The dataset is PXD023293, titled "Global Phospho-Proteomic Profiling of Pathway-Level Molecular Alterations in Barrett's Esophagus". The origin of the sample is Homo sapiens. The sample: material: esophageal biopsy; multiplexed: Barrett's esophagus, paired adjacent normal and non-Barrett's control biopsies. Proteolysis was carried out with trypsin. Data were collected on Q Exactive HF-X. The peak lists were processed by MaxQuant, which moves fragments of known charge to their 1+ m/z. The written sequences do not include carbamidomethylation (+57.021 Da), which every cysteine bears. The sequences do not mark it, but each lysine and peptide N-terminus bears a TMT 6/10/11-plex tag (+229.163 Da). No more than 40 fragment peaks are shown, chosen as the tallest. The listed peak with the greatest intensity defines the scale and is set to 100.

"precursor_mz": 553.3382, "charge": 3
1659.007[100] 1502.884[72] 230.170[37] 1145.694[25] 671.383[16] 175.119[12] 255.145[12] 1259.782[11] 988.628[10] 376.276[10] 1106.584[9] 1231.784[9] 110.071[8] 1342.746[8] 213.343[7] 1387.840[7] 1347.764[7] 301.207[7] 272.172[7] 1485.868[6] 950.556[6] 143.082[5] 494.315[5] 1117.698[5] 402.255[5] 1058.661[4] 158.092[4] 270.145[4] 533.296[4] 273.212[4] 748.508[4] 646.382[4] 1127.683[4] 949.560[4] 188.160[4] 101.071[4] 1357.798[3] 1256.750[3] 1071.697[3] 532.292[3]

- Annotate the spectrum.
  101.071 Imm-Q | 158.092 y1-NH3 | 175.119 y1 | 230.170 cleaved tag | 255.145 y2-NH3 | 272.172 y2 | 273.212 a1 | 301.207 b1 | 402.255 b2 | 494.315 b5(2+) | 671.383 y6 | 1058.661 b6 | 1117.698 a7 | 1127.683 b7-H2O | 1145.694 b7 | 1256.750 y9 | 1357.798 y10

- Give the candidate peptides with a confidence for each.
  #1 ATIKDASLQPR [99%]

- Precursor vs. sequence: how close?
  The mass error is 0.0 ppm, as the calculated m/z is 553.3382.

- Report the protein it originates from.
  E3 ubiquitin-protein ligase RNF114 (RNF114, Q9Y508), residues 123 to 133.

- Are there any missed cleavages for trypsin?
  Missed cleavages: 1; C-terminal to K4.